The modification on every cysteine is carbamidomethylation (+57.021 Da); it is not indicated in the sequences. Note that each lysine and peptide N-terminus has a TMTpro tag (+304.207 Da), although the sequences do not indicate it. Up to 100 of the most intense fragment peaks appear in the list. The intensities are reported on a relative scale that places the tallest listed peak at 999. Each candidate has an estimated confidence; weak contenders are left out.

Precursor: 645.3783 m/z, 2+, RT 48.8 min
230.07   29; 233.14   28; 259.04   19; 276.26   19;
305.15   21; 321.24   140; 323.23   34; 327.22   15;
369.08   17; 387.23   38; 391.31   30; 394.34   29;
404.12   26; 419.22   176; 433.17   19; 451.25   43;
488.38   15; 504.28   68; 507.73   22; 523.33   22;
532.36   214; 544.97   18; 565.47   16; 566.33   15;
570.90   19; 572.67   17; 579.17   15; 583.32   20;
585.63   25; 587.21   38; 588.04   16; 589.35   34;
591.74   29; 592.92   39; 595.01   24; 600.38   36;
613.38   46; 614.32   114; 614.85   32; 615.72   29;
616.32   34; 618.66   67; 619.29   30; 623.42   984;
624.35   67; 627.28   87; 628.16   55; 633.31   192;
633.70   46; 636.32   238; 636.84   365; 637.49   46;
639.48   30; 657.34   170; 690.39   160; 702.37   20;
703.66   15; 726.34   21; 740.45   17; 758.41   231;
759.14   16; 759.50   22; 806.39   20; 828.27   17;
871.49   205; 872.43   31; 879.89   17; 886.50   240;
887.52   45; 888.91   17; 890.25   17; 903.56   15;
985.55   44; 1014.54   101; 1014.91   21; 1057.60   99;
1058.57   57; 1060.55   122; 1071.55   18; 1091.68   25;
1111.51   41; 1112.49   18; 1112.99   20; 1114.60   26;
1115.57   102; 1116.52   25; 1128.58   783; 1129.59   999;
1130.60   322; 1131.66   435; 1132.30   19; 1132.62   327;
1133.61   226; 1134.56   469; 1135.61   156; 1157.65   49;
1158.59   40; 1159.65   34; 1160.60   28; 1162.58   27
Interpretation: NLTGPVQTR
Assignment confidence: 99%
Mods: only the fixed ones
Molecular formula: C49[13C]7H97N15[15N]2O17
Error: -0.3 ppm
Backbone bonds with an ion: 7 of 8
Protein: L-lysine N6-monooxygenase MbtG (KY5_2922, A0A291Q817)
Protein positions: 284-292
Taxon: Streptomyces formicae
Observed mass: 1288.742 Da
Interpreted peaks:
y3-NH3	387.23
a1	391.31
y3	404.12
b1	419.22
a2	504.28
b2	532.36
y5-NH3	583.32
y5	600.38
b3-NH3	616.32
b3	633.31
p-H2O 2+	636.32
y6	657.34
b4	690.39
y7	758.41
y8	871.49
y8 M+1	872.43
b6	886.50
b6 M+1	887.52
b7	1014.54
b8	1115.57
b8 M+1	1116.52

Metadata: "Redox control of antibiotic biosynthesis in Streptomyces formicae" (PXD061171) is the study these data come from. Sample source (organism): Streptomyces formicae. Experimental condition: material: whole-cell biomass; medium: SFM agar; time: 5 days growth. Proteins were digested with trypsin. Fragmentation: CID; instrument: Orbitrap Eclipse. MS2 resolution: low (0.5 m/z tolerance).